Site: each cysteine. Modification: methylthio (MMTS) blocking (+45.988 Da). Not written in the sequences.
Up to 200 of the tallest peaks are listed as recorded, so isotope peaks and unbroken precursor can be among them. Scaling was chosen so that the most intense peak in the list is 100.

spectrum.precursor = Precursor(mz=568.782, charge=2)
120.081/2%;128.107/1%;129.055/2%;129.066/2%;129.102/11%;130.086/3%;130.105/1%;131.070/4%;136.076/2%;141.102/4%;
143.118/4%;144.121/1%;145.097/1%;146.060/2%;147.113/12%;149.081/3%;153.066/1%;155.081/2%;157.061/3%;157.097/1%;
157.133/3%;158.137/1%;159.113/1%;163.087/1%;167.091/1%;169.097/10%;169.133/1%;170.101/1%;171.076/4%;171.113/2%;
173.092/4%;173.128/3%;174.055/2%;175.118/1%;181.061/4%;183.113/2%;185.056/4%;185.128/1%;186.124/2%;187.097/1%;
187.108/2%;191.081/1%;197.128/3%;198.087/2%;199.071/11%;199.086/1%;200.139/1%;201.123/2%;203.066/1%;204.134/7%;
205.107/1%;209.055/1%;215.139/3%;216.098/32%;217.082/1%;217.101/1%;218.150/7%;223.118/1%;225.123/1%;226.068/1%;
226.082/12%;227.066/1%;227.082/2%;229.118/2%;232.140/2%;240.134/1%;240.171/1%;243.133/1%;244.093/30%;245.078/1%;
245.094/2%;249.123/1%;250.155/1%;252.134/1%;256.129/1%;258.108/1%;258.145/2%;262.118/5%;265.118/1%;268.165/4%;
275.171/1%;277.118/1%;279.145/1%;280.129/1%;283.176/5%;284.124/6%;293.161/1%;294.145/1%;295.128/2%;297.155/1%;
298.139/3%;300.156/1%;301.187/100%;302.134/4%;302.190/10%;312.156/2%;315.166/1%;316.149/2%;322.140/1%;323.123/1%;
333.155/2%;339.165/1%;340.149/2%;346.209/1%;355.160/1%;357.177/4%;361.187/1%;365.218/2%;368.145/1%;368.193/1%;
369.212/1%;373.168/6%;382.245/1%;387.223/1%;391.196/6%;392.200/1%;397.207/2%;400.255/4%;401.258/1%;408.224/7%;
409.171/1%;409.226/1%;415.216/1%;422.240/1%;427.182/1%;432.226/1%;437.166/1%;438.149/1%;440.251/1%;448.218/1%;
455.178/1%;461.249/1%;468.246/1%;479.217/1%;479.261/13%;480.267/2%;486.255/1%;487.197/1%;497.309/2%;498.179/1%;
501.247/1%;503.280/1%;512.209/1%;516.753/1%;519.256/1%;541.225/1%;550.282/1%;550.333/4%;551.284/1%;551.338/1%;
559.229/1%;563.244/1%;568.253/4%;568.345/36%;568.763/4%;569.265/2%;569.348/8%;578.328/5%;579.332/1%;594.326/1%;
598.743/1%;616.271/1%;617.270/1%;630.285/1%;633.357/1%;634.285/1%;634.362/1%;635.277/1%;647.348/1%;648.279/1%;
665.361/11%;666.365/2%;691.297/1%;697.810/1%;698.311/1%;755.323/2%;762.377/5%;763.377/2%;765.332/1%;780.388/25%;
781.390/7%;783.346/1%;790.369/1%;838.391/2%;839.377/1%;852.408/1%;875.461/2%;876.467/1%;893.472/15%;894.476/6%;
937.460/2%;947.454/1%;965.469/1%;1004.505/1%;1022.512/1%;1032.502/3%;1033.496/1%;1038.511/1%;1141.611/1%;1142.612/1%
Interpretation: NEIDSVAW[Trp->Kynurenin]AK, probability 90%
PTMs: oxidation to kynurenine on W8
Formula: C49H77N13O18
Theoretical neutral mass: 1135.5510 Da
Bond coverage: 9 of 9
Measured neutral mass: 1135.549 Da
Order not shown by the fragments: none
Ion assignments: 147.113 -> y1, 218.150 -> y2, 408.224 -> y3, 479.261 -> y4, 578.328 -> y5, 665.361 -> y6, 780.388 -> y7, 893.472 -> y8, 1022.512 -> y9, 244.093 -> b2, 357.177 -> b3, 559.229 -> b5, 129.102 -> y1-18, 130.086 -> y1-17, 200.139 -> y2-18, 201.123 -> y2-17, 391.196 -> y3-17, 461.249 -> y4-18, 647.348 -> y6-18, 762.377 -> y7-18, 875.461 -> y8-18, 1004.505 -> y9-18, 226.082 -> b2-18, 227.066 -> b2-17, 339.165 -> b3-18, 340.149 -> b3-17, 455.178 -> b4-17, 541.225 -> b5-18, 216.098 -> a2, 240.134 -> internal SVA-18, 258.145 -> internal SVA, 284.124 -> internal DSV-18, 298.139 -> internal IDS-18, 302.134 -> internal DSV, 316.149 -> internal IDS, 333.155 -> internal AW[Trp->Kynurenin]A, 361.187 -> internal VAW[Trp->Kynurenin], 415.216 -> internal IDSV, 432.226 -> internal VAW[Trp->Kynurenin]A, 448.218 -> internal SVAW[Trp->Kynurenin], 130.105 -> y1-18 isotope, 217.101 -> a2 isotope, 245.094 -> b2 isotope, 392.200 -> y3-17 isotope, 409.226 -> y3 isotope, 480.267 -> y4 isotope, 579.332 -> y5 isotope, 666.365 -> y6 isotope, 763.377 -> y7-18 isotope, 781.390 -> y7 isotope, 876.467 -> y8-18 isotope, 894.476 -> y8 isotope

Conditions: Taxon: Marchantia polymorpha. Enzymatic digestion was performed using trypsin. MS2 spectra: HCD, acquired on Orbitrap Exploris 480.